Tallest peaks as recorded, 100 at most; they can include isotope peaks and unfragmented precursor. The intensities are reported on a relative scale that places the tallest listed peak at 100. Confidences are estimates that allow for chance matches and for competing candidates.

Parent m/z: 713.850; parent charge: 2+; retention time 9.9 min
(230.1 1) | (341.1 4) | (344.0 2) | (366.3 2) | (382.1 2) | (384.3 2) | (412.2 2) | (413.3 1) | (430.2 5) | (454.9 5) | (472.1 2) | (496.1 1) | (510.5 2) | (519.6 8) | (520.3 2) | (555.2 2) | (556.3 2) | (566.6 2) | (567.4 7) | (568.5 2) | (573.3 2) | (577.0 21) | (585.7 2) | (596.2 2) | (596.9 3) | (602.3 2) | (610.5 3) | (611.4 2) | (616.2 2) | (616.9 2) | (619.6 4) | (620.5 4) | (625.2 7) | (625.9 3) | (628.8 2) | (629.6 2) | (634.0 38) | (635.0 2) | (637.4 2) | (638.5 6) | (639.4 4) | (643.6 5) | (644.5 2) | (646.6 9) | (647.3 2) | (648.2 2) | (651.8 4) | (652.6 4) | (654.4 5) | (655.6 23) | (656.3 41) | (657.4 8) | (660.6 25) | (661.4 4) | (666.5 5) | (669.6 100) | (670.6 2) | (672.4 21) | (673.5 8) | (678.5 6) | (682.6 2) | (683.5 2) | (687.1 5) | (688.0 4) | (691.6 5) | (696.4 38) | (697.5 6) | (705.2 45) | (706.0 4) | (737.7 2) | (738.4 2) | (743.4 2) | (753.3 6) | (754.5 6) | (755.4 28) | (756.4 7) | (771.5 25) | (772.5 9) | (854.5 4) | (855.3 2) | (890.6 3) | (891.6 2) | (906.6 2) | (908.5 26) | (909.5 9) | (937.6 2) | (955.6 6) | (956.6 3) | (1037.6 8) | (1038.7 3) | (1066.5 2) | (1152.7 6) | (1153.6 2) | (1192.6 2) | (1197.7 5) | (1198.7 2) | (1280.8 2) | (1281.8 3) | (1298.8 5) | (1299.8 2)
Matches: {"KTNQTVVHEDNAA": "very high"}
PTMs: none; Molecular formula: C58H95N19O23; Calculated monoisotopic mass: 1425.6848 Da; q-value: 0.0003; Protein: Large ribosomal subunit protein uL30 (rpmD, P19947); Protein positions: 30-42; Taxon: Bacillus subtilis; Neutral mass: 1425.685 Da; Order not shown by the fragments: K1-T2, N3-Q4
Fragment ions:
- 577.0: b10^2
- 634.0: b11^2
- 654.4: b6-H2O
- 656.3: y6
- 657.4: y6 isotope
- 669.6: b12^2
- 672.4: b6
- 673.5: b6 isotope
- 705.2: prec-H2O^2
- 754.5: b7-NH3
- 755.4: y7
- 756.4: y7 isotope
- 771.5: b7
- 772.5: b7 isotope
- 854.5: y8
- 855.3: y8 isotope
- 890.6: b8-H2O
- 908.5: b8
- 909.5: b8 isotope
- 955.6: y9
- 956.6: y9 isotope
- 1037.6: b9
- 1038.7: b9 isotope
- 1152.7: b10
- 1153.6: b10 isotope
- 1197.7: y11
- 1198.7: y11 isotope

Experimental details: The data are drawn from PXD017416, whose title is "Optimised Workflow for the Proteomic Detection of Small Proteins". Sample origin: Bacillus subtilis subsp. subtilis str. 168. Sample details: strain: 168 trp+; material: cells (intracellular proteins); extract: Arg-C digest; method: LTQ Orbitrap Elite, CID. Fragmentation method: CID. Fragment m/z values are accurate only to about 0.5.